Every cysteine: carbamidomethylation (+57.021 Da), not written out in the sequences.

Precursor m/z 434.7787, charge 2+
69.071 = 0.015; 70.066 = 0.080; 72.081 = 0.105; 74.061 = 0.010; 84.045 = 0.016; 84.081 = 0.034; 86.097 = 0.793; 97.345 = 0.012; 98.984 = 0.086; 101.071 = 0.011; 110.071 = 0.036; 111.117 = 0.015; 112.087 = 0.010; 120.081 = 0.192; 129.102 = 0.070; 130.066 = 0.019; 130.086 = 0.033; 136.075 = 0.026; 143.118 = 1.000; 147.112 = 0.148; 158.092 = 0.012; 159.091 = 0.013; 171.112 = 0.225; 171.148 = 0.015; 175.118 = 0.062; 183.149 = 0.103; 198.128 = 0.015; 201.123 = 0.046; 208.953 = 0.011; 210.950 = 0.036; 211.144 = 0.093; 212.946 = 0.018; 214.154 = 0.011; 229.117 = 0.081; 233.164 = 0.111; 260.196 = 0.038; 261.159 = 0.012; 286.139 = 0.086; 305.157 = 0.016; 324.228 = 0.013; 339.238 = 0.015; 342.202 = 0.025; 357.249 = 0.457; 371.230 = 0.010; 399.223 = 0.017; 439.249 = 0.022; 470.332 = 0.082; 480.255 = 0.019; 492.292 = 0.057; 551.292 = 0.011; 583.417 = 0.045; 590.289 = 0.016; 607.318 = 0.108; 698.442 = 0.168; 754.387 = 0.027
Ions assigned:
  70.066 immonium P
  84.081 immonium K-NH3
  86.097 immonium L/I
  129.102 y_1-H2O
  130.086 y_1-NH3
  143.118 a_2
  147.112 y_1
  171.112 b_2
  183.149 int LP-CO
  201.123 int LD-CO
  211.144 int LP
  229.117 int LD
  260.196 y_2
  286.139 b_3
  324.228 int LLP
  339.238 y_3-H2O
  342.202 int LDL
  357.249 y_3
  371.230 a_4
  399.223 b_4
  470.332 y_4
  583.417 y_5
  698.442 y_6
Best candidate: GLDLLPIK
Confidence: confident
Mods: none
Formula: C41H73N9O11
Precursor error: -0.1 ppm
Intensity explained: 76%
Bond coverage: 6 of 7
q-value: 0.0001
Order not fixed by the main ion series: G1-L2

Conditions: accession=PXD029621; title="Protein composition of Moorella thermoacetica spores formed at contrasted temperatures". The analysed material came from Moorella thermoacetica ATCC 39073. Spores lysed by bead beating, proteins given a short SDS-PAGE migration and in-gel trypsin digestion; nanoLC C18 75-min gradient on a Q Exactive Plus, data-dependent HCD, label-free spectral counting. Experimental condition: strain: ATCC 39073; material: spores; treatment: sporulation at 55 °C; medium: meat liver agar; extract: total spore protein extract. Proteolysis: trypsin. These are HCD spectra acquired on Exactive Plus.